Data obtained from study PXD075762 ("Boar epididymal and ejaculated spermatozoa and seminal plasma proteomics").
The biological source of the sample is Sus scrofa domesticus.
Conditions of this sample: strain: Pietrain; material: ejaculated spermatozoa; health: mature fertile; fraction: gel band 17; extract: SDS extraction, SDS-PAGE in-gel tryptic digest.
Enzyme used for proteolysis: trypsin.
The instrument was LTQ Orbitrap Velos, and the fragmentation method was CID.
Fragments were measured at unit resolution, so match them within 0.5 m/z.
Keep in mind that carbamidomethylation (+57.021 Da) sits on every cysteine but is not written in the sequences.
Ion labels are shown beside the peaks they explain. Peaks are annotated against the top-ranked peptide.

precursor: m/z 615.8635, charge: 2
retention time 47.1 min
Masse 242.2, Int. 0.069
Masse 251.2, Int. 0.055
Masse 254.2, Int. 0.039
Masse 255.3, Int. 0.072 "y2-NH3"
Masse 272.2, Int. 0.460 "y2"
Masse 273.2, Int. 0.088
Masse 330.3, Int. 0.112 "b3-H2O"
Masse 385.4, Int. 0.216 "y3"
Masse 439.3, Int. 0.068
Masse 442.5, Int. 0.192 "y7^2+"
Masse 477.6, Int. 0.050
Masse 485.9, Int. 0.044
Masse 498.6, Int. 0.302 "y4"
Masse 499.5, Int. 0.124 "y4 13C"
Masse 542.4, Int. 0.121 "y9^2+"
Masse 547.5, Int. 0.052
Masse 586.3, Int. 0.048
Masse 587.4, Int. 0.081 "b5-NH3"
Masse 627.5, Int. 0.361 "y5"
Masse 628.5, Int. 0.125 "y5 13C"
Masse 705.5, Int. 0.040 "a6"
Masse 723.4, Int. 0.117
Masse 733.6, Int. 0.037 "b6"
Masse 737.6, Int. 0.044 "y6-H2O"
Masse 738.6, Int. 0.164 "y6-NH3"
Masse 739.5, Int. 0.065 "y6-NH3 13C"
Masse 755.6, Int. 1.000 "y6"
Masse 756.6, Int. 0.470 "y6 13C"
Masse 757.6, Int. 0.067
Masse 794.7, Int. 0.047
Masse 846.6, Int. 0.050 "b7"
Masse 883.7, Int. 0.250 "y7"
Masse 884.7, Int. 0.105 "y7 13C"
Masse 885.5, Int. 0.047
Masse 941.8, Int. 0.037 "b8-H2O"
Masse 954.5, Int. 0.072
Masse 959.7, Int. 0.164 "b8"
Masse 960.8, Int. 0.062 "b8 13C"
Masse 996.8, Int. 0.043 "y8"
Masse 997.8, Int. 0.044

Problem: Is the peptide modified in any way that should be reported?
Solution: No, none to report.

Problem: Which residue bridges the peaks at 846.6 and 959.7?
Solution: That is a gap of 113.1, so it matches leucine or isoleucine (L/I) (residue mass 113.1).

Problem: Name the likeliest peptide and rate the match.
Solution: {"FSLKQELIPR": "99%"}

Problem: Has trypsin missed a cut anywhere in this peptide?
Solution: 1, after K4.